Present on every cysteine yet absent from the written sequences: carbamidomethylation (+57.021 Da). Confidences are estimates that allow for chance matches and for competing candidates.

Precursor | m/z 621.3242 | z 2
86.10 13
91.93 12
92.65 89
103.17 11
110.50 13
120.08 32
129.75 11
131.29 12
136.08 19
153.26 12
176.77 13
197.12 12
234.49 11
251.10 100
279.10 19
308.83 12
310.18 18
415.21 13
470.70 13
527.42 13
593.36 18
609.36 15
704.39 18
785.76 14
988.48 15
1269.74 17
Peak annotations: 310.18 is y2 +YK | 593.36 is y5 +LVA | 279.10 is b2 +DY | 704.39 is y6-NH3 | 251.10 is a2 | 86.10 is immonium L/I | 136.08 is immonium Y
Match: DYELQLVAYK
Match probability: 0.90
Share of listed intensity explained: 38%
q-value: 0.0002
Species: Sparus aurata

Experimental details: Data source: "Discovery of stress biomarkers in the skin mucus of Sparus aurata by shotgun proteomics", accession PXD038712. The analysed material came from Sparus aurata. The sample: material: skin mucus; treatment: hypoxia. Digest: trypsin. Mass spectrometer: Q Exactive.